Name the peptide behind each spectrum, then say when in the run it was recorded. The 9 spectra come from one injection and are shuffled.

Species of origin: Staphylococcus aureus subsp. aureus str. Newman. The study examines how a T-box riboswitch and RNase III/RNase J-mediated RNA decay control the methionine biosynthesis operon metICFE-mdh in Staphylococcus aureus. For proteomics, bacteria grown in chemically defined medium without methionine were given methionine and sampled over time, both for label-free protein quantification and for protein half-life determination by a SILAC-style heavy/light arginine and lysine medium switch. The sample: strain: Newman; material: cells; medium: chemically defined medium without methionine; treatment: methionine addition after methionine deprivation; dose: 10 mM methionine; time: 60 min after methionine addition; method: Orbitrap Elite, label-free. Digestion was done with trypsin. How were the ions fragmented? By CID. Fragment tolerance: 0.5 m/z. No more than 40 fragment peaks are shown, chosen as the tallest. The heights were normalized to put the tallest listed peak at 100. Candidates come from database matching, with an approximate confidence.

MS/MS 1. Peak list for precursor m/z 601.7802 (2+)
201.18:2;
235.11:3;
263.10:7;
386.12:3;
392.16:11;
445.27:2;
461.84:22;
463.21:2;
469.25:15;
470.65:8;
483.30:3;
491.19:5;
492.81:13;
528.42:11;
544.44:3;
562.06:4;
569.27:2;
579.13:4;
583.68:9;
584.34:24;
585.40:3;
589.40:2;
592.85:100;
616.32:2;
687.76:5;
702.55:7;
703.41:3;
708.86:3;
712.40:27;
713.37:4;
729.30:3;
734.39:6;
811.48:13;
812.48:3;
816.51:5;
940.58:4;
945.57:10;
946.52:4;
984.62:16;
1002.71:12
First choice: FDEVKDMYR
Reliability: secure, 99%
Fragment assignments:
235.11  a2
263.10  b2
392.16  b3
461.84  y7-H2O++
469.25  y3
491.19  b4
528.42  y8++
584.34  y4
585.40  y4 iso1
592.85  precursor-H2O++
712.40  y5
713.37  y5 iso1
734.39  b6
811.48  y6
812.48  y6 iso1
940.58  y7
Eluted at 42.6 min

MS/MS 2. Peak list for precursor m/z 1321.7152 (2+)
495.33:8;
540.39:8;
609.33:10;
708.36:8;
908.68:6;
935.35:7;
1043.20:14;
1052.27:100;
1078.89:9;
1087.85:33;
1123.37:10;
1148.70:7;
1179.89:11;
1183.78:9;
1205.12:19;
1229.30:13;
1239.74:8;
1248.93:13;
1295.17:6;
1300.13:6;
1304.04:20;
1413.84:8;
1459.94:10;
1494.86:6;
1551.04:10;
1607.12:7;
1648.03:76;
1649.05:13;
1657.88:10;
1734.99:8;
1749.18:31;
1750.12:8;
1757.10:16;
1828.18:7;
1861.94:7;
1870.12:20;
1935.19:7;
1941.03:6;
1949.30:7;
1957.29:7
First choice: GQVLAAPGSITPHTEFKAEVYVLSK
Reliability: secure, 99%
Fragment assignments:
540.39  b6
609.33  y5
708.36  y6
908.68  y8
1043.20  y19-H2O++
1052.27  y19++
1078.89  y20-H2O++
1087.85  y20++
1123.37  y21++
1148.70  b22++
1179.89  y22++
1183.78  y10
1205.12  b23++
1229.30  y23++
1239.74  b24-H2O++
1248.93  b24++
1413.84  y12
1459.94  b15
1551.04  y13
1607.12  b16
1648.03  y14
1649.05  y14 iso1
1734.99  b17
1749.18  y15
1750.12  y15 iso1
1861.94  y16
1935.19  b19
1949.30  y17
Eluted at 87.6 min

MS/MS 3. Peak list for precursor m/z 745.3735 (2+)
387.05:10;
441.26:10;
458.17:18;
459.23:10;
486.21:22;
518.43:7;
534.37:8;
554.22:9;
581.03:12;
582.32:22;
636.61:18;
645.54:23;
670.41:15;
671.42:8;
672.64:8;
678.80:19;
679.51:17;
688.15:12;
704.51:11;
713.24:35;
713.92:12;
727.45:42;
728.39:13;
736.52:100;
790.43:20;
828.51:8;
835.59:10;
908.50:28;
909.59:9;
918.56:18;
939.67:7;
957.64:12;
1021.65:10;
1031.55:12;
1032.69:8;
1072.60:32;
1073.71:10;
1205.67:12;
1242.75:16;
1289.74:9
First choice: SIEELKKEDGLND
Reliability: secure, 99%
Fragment assignments:
441.26  b4-H2O
581.03  y10++
645.54  y11++
736.52  precursor-H2O++
790.43  y7
828.51  b7
918.56  y8
939.67  b8-H2O
957.64  b8
1031.55  y9
1032.69  y9 iso1
1072.60  b9
1073.71  b9 iso1
1242.75  b11
1289.74  y11
Eluted at 45.8 min

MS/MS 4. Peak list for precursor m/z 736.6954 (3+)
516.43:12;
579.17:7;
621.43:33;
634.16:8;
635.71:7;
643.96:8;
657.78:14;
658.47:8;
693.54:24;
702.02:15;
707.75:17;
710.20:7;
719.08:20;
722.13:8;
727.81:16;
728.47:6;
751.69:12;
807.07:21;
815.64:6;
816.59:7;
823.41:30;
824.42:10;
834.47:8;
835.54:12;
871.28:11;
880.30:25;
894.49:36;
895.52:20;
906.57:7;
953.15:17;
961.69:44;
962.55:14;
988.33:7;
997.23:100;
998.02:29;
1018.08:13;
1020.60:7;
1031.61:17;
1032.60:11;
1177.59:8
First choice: SKAYEQSGVNIHAGYEAVER
Reliability: secure, 99%
Fragment assignments:
516.43  y9++
657.78  b12++
693.54  b13++
722.13  b14++
751.69  y14++
815.64  y15++
823.41  y7
824.42  y7 iso1
834.47  b8-NH3
880.30  y16++
894.49  y8
895.52  y8 iso1
953.15  b18++
961.69  y17++
997.23  y18++
1031.61  y9
1032.60  y9 iso1
1177.59  b11
Eluted at 42.6 min

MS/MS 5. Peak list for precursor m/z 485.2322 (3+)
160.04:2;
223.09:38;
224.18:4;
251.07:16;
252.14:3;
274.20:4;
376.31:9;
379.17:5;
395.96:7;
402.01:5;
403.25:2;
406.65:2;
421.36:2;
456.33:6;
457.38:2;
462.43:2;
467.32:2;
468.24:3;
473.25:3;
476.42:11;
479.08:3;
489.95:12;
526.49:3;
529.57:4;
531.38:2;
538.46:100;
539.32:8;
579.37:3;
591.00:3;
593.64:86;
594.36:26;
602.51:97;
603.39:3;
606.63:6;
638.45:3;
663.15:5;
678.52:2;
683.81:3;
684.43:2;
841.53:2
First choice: SYQPHYFQEVR
Reliability: secure, 99%
Fragment assignments:
223.09  a2
251.07  b2
274.20  y2
379.17  b3
421.36  y6++
462.43  b7++
476.42  b4
489.95  y7++
526.49  b8++
531.38  y4
538.46  y8++
591.00  b9++
602.51  y9++
678.52  y5
683.81  y10++
841.53  y6
Eluted at 37.2 min

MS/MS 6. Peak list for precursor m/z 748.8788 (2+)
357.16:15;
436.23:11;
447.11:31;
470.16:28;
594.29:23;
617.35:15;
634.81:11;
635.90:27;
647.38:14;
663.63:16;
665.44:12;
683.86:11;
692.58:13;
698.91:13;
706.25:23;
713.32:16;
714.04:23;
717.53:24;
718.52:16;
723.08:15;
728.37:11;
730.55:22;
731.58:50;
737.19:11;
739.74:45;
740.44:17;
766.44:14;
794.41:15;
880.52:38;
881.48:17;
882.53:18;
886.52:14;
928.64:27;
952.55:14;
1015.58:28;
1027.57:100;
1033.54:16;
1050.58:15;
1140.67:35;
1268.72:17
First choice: NNQIFNTAFSVNK
Reliability: secure, 99%
Fragment assignments:
357.16  b3
447.11  y4
470.16  b4
594.29  y5
617.35  b5
634.81  y11++
647.38  y6-H2O
665.44  y6
713.32  b6-H2O
731.58  b6
739.74  precursor-H2O++
766.44  y7
880.52  y8
881.48  y8 iso1
886.52  b8-NH3
1027.57  y9
1033.54  b9-NH3
1050.58  b9
1140.67  y10
1268.72  y11
Eluted at 75.8 min

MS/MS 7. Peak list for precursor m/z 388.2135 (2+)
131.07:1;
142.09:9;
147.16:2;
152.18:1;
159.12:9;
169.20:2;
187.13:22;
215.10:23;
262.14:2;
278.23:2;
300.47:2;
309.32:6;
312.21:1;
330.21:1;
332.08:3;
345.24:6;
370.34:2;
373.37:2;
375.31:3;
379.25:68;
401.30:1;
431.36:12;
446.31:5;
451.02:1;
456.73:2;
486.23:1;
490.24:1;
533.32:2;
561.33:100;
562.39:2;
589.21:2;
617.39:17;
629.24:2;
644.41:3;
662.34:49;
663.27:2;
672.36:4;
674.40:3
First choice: ITDAIDK
Reliability: secure, 99%
Fragment assignments:
187.13  a2
215.10  b2
262.14  y2
375.31  y3
379.25  precursor-H2O++
446.31  y4
561.33  y5
562.39  y5 iso1
644.41  y6-H2O
662.34  y6
663.27  y6 iso1
Eluted at 18.8 min

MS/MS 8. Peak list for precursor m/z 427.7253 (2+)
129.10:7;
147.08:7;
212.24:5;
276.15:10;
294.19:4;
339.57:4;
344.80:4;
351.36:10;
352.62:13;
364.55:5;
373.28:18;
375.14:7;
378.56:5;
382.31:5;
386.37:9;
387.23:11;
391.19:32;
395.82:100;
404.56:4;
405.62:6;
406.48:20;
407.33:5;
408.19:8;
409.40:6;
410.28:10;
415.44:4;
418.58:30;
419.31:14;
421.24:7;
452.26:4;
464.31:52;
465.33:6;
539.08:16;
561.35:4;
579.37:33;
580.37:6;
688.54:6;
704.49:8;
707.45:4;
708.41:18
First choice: M[+15.9949]KDLGFK
Reliability: secure, 99%
Fragment assignments:
129.10  y1-H2O
147.08  y1
276.15  b2
294.19  y2
351.36  y3
373.28  b3-H2O
391.19  b3
418.58  precursor-H2O++
464.31  y4
465.33  y4 iso1
579.37  y5
580.37  y5 iso1
707.45  y6
708.41  b6
Eluted at 15.8 min

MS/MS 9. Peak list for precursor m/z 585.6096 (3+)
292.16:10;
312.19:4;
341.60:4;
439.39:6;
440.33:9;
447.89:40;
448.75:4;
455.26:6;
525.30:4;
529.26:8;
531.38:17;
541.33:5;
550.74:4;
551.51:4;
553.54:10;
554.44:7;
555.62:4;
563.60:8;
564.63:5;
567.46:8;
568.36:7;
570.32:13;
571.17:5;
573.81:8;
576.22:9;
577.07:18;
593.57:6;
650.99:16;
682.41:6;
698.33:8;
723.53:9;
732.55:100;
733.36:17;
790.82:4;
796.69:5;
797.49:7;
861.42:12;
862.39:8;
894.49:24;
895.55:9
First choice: YKYDGAYPDEIQHR
Reliability: secure, 99%
Fragment assignments:
292.16  b2
312.19  y2
440.33  y3
447.89  y7++
455.26  b3
529.26  y8++
531.38  y13+++
570.32  b4
571.17  b4 iso1
650.99  y11++
682.41  y5
698.33  b6
723.53  y12-H2O++
732.55  y12++
790.82  b13++
797.49  y6
861.42  b7
862.39  b7 iso1
894.49  y7
895.55  y7 iso1
Eluted at 37.0 min